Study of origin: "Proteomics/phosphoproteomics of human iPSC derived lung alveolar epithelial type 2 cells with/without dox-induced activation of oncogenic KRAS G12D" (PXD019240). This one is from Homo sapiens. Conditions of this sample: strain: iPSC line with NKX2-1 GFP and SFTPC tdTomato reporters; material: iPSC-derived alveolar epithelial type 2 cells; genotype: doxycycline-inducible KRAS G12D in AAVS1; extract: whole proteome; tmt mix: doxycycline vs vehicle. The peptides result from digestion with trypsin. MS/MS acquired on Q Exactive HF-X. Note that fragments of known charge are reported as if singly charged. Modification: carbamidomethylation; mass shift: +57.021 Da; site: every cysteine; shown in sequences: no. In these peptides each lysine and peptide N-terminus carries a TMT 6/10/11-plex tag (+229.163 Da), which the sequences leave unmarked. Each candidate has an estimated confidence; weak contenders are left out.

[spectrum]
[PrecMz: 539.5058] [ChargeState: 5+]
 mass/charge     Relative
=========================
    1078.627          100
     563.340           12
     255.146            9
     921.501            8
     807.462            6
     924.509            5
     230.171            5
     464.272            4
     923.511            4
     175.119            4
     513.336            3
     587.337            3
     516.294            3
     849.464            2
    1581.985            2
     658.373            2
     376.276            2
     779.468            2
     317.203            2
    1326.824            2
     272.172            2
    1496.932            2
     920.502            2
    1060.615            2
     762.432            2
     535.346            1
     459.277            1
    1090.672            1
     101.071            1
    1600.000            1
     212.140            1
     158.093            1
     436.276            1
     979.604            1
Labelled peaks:
y1 +K: 376.276
y2 +H: 513.336
b2 +TQ: 459.277
b3 +Q: 587.337
b4 +A: 658.373
Q immonium: 101.071
tag ion: 230.171
Peptide: TQQAAQANITLQEQIEAIHK [probable]
PTMs: only the fixed ones | Theoretical neutral mass: 2692.4914 Da | Explained intensity: 9% | Bonds covered: 5 of 19 | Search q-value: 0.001 | Protein: Splicing factor 3A subunit 1 (SF3A1, Q15459) | Position in protein: 512-531 | Precursor neutral mass: 2692.493 Da